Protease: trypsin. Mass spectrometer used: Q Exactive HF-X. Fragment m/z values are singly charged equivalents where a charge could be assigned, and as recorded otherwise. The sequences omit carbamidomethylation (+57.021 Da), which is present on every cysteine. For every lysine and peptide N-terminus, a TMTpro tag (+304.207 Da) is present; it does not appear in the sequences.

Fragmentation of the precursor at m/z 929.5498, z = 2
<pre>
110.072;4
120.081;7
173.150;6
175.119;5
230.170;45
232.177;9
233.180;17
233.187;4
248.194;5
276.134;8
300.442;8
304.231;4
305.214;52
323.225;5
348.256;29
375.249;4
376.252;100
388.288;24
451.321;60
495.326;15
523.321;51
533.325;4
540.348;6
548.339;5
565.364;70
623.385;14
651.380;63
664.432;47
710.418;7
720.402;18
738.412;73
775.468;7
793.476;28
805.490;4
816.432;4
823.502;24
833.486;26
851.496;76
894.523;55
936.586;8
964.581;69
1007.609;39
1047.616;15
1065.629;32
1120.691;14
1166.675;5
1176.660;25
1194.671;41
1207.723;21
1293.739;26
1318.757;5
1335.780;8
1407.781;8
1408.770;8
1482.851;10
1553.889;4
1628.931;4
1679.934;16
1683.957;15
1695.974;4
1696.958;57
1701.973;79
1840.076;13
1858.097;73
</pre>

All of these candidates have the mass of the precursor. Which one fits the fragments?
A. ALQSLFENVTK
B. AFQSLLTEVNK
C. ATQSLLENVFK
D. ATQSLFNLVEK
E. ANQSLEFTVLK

B
The matched b and y ions number 6 for A, 20 for B, 6 for C, 5 for D and 4 for E.

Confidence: confident, 99%
What each peak is: y1 = 451.321; y2 = 565.364; y3 = 664.432; y4 = 793.476; y5 = 894.523; y6 = 1007.609; y7 = 1120.691; y8 = 1207.723; y9 = 1335.780; y10 = 1482.851; b1 = 376.252; b2 = 523.321; b3 = 651.380; b4 = 738.412; b5 = 851.496; b6 = 964.581; b7 = 1065.629; b8 = 1194.671; b9 = 1293.739; b10 = 1407.781; y2-NH3 = 548.339; y4-H2O = 775.468; y9-NH3 = 1318.757; b4-H2O = 720.402; b5-H2O = 833.486; b7-H2O = 1047.616; b8-H2O = 1176.660; a1 = 348.256; a2 = 495.326; a3 = 623.385; a4 = 710.418; a5 = 823.502; a6 = 936.586; a8 = 1166.675; precursor = 1858.097; FQ internal = 276.134; F immonium = 120.081; whole tag = 305.214